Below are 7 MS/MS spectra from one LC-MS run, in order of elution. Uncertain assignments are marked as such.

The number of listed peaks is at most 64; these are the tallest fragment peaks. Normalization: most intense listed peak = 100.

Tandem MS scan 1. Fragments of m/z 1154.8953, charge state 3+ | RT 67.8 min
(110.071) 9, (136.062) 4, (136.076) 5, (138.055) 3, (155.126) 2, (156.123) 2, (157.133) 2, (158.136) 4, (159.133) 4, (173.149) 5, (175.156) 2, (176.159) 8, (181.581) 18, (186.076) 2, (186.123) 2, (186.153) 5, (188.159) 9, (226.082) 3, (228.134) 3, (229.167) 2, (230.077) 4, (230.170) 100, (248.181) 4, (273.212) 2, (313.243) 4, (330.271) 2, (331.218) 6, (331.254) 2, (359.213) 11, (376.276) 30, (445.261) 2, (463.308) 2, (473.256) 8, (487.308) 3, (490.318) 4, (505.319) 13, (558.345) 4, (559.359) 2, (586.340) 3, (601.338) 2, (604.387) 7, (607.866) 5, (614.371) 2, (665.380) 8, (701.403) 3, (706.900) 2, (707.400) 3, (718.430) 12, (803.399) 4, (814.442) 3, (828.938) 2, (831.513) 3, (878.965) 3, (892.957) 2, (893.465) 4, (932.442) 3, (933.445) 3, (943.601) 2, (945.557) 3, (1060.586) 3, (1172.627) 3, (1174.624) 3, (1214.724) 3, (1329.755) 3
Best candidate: (+229.16)-ENIK(+229.16)RDDT(+79.97)NEEYNQNDNINVEK(+229.16) via the M+1 peak 0.50 or (+229.16)-ENIK(+229.16)RDDT(+79.97)N(+0.98)EEYNQNDNINVEK(+229.16) 0.35 or (+229.16)-ENIK(+229.16)RDDT(+79.97)NEEYN(+0.98)QNDNINVEK(+229.16) 0.10
Ion assignments under the best match: 230.170: tag ion, 376.276: y1, 505.319: y2, 718.430: y4, 359.213: b1, 473.256: b2, 665.380: b7(2+), 604.387: y3, 331.218: a1, 607.866: b6(2+), 136.076: immonium Y, 558.345: a3, 893.465: b11-98(2+) iso1, 831.513: y5, 701.403: y4-17, 933.445: b11-17(2+), 1060.586: y7, 586.340: b3, 945.557: y6, 707.400: b8-98(2+) iso1, 1329.755: b7, 1174.624: y8, 487.308: y2-18, 1214.724: b6, 706.900: b8-98(2+), 445.261: a2, 892.957: b11-98(2+), 943.601: b4

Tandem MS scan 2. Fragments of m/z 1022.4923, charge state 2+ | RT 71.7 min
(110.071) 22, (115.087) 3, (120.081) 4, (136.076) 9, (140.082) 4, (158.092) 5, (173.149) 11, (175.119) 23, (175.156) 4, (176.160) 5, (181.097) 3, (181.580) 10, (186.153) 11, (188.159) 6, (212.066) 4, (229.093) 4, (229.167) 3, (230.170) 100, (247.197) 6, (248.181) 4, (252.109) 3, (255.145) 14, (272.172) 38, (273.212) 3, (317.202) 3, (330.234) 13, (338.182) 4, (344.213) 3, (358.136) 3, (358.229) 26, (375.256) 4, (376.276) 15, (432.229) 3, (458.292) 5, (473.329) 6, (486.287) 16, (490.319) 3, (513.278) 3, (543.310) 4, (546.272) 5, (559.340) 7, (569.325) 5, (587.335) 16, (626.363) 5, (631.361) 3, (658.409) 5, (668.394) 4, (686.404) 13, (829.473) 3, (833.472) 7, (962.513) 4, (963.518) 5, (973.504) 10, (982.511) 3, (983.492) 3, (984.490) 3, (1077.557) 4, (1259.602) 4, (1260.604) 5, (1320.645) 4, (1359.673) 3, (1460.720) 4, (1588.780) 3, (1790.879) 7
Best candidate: (+229.16)-QQTVFENNEISAT(+79.97)PR via the M+1 peak 0.85 or (+229.16)-QQTVFENNEIS(+79.97)ATPR via the M+1 peak 0.10
Chemical formula: C81[13C]4H137N23[15N]O32P | Calculated mass: 2041.9673 Da
Ion assignments under the best match: 230.170: tag ion, 272.172: y2, 358.229: b1, 175.119: y1, 587.335: b3, 486.287: b2, 255.145: y2-17, 330.234: a1, 686.404: b4, 559.340: a3, 833.472: b5, 158.092: y1-17, 626.363: y6-98, 569.325: b3-18, 458.292: a2, 658.409: a4, 1260.604: y11-98 iso1, 963.518: b6 iso1, 120.081: immonium F, 962.513: b6, 1259.602: y11-98, 668.394: b4-18, 358.136: int(ENN), 984.490: y9-98 iso1, 513.278: y5-98, 983.492: y9-98

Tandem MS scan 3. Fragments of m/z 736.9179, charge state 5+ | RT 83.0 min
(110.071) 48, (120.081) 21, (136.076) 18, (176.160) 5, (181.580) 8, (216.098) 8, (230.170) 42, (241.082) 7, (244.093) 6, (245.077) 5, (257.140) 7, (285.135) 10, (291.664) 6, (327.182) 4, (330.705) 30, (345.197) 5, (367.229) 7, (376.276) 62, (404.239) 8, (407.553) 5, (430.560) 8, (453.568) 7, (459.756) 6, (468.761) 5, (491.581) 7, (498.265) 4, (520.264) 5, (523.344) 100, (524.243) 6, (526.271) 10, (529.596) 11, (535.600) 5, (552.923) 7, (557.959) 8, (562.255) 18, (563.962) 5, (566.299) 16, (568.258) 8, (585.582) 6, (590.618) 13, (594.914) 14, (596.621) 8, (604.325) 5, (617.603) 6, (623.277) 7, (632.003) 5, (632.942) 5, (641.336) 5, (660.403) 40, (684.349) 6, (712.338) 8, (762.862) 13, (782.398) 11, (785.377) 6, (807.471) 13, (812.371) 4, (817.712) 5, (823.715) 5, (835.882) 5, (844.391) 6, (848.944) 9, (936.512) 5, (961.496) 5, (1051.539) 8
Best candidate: (+229.16)-HTNAEGRS(+79.97)RS(+79.97)S(+79.97)NNIYTNEEDEFHFK(+229.16) 0.50 or (+229.16)-HTNAEGRSRS(+79.97)S(+79.97)NNIY(+79.97)TNEEDEFHFK(+229.16) 0.10 or (+229.16)-HTNAEGRS(+79.97)RS(+79.97)SNNIY(+79.97)TNEEDEFHFK(+229.16) 0.05 or (+229.16)-HTNAEGRS(+79.97)RSS(+79.97)NNIY(+79.97)TNEEDEFHFK(+229.16) 0.05
Ion assignments under the best match: 523.344: y2, 376.276: y1, 110.071: immonium H, 230.170: tag ion, 660.403: y3, 330.705: y3(2+), 120.081: immonium F, 136.076: immonium Y, 807.471: y4, 762.862: y10(2+), 782.398: b5, 526.271: y6(2+), 285.135: int(FH), 1051.539: y6, 712.338: y9(2+), 216.098: int(TN), 404.239: y4(2+), 367.229: b1, 257.140: int(FH-28), 459.756: y5-18(2+), 291.664: b3(2+), 244.093: int(NE), 844.391: y11(2+), 936.512: y5, 468.761: y5(2+), 245.077: int(ED), 835.882: y11-17(2+), 498.265: b7(2+), 327.182: b4(2+)

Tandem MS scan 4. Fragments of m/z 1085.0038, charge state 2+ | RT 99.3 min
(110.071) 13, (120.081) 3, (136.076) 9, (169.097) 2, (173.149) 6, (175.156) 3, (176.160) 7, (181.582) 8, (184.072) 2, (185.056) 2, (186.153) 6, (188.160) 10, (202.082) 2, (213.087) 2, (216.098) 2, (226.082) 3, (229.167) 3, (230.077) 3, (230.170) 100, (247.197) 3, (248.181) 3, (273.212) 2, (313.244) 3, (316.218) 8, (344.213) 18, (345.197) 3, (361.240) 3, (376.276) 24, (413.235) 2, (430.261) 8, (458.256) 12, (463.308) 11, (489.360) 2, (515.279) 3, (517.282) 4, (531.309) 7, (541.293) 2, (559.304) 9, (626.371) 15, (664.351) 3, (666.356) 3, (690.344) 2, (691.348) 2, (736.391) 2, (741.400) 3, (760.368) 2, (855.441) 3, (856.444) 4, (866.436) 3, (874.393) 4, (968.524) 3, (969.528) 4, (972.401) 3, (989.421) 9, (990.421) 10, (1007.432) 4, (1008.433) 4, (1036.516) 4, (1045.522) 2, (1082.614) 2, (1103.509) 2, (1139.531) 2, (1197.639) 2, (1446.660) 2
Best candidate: (+229.16)-NNTMS(+79.97)DDILNDYSK(+229.16) via the M+1 peak 0.99
Chemical formula: C82[13C]8H145N20[15N]2O35PS | Calculated mass: 2166.9910 Da
Ion assignments: 230.170: tag ion, 376.276: y1, 344.213: b1, 626.371: y3, 458.256: b2, 463.308: y2, 990.421: b7-98 iso1, 136.076: immonium Y, 989.421: b7-98, 559.304: b3, 430.261: a2, 316.218: a1, 531.309: a3, 856.444: y5 iso1, 874.393: b6-98, 969.528: y6 iso1, 741.400: y4, 855.441: y5, 968.524: y6, 691.348: b4 iso1, 541.293: b3-18, 690.344: b4

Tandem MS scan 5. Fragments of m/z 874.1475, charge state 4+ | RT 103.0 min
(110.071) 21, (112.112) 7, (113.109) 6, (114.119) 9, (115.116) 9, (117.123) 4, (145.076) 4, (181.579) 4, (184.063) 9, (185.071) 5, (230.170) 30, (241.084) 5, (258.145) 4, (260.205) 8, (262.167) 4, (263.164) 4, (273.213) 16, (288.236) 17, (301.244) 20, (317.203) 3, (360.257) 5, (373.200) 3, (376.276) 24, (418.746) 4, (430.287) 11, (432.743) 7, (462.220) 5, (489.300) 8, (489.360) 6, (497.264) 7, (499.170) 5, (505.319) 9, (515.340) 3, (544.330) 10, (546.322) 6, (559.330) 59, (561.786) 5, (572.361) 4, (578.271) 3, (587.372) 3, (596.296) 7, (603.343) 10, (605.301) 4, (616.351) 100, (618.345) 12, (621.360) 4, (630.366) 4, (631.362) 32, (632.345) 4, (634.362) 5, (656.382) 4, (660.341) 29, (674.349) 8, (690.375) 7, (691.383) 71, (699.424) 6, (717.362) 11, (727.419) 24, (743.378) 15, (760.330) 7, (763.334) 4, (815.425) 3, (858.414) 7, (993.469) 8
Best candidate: (+229.16)-LSEPAHEESIYFTYRS(+79.97)VT(+79.97)PC(+57.02)DMNK(+229.16) via the M+1 peak 0.25 or (+229.16)-LSEPAHEESIYFT(+79.97)YRSVT(+79.97)PC(+57.02)DMNK(+229.16) via the M+1 peak 0.20 or (+229.16)-LSEPAHEESIYFTY(+79.97)RSVT(+79.97)PC(+57.02)DMNK(+229.16) via the M+1 peak 0.15 or (+229.16)-LSEPAHEES(+79.97)IYFTYRSVT(+79.97)PC(+57.02)DMNK(+229.16) via the M+1 peak 0.10
Ion assignments under the best match: 559.330: b3, 230.170: tag ion, 376.276: y1, 727.419: b5, 110.071: immonium H, 743.378: b11(2+), 430.287: b2, 993.469: y6, 497.264: b7(2+), 432.743: b6(2+), 596.296: b9-18(2+), 699.424: a5, 561.786: b8(2+), 621.360: y3, 656.382: b4, 605.301: b9(2+)

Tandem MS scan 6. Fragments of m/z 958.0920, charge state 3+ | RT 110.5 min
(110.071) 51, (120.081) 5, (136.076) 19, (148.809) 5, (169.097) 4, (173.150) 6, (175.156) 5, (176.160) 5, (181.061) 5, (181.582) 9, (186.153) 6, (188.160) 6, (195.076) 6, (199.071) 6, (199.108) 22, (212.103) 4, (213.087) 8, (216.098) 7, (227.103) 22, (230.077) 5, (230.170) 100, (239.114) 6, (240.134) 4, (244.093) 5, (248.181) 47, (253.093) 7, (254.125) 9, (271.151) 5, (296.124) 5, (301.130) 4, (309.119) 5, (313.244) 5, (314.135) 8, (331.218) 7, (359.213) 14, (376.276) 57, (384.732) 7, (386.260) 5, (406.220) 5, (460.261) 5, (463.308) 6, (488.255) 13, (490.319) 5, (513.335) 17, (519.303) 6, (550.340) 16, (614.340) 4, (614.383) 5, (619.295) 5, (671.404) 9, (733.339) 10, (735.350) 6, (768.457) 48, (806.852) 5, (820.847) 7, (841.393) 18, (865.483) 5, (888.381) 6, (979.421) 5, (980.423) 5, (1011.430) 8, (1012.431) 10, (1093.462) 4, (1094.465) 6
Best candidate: (+229.16)-DNFEEDNFS(+79.97)QDNELSDISSK(+229.16) via the M+1 peak 0.75 or (+229.16)-DNFEEDNFSQDNELS(+79.97)DISSK(+229.16) via the M+1 peak 0.05
Ion assignments under the best match: 230.170: tag ion, 376.276: y1, 550.340: y3, 1094.465: b7 iso1, 463.308: y2, 735.350: b4, 120.081: immonium F, 980.423: b6 iso1, 865.483: y6, 979.421: b6, 1093.462: b7

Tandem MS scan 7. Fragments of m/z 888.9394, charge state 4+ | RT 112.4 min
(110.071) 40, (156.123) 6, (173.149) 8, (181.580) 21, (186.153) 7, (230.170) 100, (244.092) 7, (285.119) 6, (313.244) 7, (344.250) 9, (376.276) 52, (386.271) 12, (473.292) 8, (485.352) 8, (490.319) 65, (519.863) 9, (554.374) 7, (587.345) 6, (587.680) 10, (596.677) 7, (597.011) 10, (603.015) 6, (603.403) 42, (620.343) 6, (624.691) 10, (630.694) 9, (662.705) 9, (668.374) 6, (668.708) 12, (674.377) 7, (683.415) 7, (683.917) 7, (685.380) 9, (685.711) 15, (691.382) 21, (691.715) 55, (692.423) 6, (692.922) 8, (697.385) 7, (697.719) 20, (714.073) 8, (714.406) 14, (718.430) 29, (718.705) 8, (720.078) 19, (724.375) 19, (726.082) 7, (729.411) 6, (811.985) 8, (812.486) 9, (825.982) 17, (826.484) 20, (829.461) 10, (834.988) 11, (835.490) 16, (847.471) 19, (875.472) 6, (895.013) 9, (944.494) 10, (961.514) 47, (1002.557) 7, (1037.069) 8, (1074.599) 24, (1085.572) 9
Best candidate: (+229.16)-RILK(+229.16)S(+79.97)SEEVGEHT(+79.97)NS(+79.97)IINEDINK(+229.16) 0.85 or (+229.16)-RILK(+229.16)SS(+79.97)EEVGEHT(+79.97)NS(+79.97)IINEDINK(+229.16) 0.10
Chemical formula: C134[13C]12H248N36[15N]3O56P3 | Calculated mass: 3551.7284 Da | Mass error: +0.0 ppm
Ion assignments under the best match: 230.170: tag ion, 490.319: y2, 376.276: y1, 961.514: y6, 603.403: y3, 110.071: immonium H, 718.430: y4, 1074.599: y7, 847.471: y5, 835.490: b11-98(2+) iso1, 386.271: b1, 834.988: b11-98(2+), 944.494: y6-17, 829.461: y5-18, 519.863: b5-98(2+), 485.352: b4(2+), 473.292: y2-17, 692.922: b8-98(2+) iso1, 244.092: int(NE), 692.423: b8-98(2+), 668.374: b7-17(2+)

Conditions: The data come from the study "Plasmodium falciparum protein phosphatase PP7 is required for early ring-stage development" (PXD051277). organism=Plasmodium falciparum 3D7. The proteins underwent trypsin digestion. Peptides were fragmented with HCD and the spectra were recorded on Orbitrap Eclipse.